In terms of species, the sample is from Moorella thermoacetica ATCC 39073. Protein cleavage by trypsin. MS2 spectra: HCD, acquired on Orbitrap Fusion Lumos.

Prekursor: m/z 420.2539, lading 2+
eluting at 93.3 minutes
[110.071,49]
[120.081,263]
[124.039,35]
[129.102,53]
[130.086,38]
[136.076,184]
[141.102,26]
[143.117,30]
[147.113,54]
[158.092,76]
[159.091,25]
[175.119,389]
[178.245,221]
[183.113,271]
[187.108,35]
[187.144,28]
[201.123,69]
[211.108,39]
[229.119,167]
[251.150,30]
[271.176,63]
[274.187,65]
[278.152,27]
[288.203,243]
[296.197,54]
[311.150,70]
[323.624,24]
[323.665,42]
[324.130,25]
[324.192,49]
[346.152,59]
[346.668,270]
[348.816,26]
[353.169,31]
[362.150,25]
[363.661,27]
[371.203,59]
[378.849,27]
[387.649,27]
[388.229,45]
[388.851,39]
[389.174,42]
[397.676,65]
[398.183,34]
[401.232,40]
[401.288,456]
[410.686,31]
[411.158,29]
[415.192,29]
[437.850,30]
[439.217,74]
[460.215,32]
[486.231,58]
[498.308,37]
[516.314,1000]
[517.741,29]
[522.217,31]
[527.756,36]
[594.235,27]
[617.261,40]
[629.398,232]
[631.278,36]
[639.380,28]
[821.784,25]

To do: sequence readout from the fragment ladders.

Precursor record: m/z 420.2539 | charge 2+ | neutral mass 838.493 Da.

Start at 19.018 (water plus a proton) and follow the y series from the C-terminus:
y1 175.119: +156.101 = R
y2 288.203: +113.084 = L/I
y3 401.288: +113.085 = L/I
y4 516.314: +115.026 = D
y5 629.398: +113.084 = L/I
What remains between the final y ion and the whole peptide (MH+)? 210.10 = an unassigned stretch

With a proton (1.007) as the starting point, the b ladder from the N-terminus reads:
b(n) 211.108: +210.101 = an unassigned stretch
b(n) 324.192: +113.084 = L/I
b(n) 439.217: +115.025 = D
Subtract the last b ion from the whole peptide (MH+, less water): 382.27 = an unassigned stretch

Result: <210.101>LDLLR, incomplete where a mass is shown. L stands for leucine or isoleucine, which have the same mass.

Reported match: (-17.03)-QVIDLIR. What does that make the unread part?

- (-17.03)-QV: calculated 210.100, observed 210.101
Peptide mass: 838.491 Da (calculated).

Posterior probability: 0.99
Fragment annotation: 175.12 is y1 | 288.20 is y2 | 401.29 is y3 | 516.31 is y4 | 629.40 is y5 | 211.11 is b2 | 324.19 is b3 | 439.22 is b4 | 158.09 is y1-17 | 271.18 is y2-17 | 498.31 is y4-18 | 183.11 is a2 | 296.20 is a3 | 201.12 is int. ID-28 | 229.12 is int. ID